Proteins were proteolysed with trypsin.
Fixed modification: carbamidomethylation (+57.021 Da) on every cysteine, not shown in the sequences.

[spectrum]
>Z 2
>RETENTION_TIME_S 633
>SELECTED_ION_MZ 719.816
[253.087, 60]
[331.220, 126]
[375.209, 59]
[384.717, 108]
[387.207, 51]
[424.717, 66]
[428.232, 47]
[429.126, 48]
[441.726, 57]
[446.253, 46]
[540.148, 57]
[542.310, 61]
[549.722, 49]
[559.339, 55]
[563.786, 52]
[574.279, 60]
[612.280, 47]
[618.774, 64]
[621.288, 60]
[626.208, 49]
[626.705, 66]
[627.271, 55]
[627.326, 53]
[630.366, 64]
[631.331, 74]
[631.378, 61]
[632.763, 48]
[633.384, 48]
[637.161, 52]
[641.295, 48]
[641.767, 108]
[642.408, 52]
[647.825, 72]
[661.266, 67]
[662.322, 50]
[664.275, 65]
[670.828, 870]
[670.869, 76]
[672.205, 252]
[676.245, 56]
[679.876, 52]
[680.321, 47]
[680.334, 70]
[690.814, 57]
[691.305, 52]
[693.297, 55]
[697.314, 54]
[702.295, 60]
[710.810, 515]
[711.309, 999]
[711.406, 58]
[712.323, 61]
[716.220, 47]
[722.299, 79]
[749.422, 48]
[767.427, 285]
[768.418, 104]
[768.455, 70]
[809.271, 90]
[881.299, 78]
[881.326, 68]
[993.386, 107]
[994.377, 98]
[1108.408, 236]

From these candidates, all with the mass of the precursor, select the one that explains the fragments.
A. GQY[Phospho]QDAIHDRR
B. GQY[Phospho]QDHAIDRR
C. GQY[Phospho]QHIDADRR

Option: B; peptide: GQY[Phospho]QDHAIDRR.

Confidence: 99%
Explained peaks:
- 331.22: y2
- 446.25: y3
- 559.34: y4
- 630.37: y5
- 767.43: y6
- 441.73: y7^2+
- 627.27: y9^2+
- 691.31: y10^2+
- 672.21: b5
- 809.27: b6
- 993.39: b8
- 1108.41: b9
- 632.76: b10^2+
- 428.23: y3-18
- 542.31: y4-17
- 749.42: y6-18
- 375.21: y6-18^2+
- 540.15: b4-17
- 670.83: precursor-98^2+
- 710.81: precursor-18^2+
- 711.31: precursor-17^2+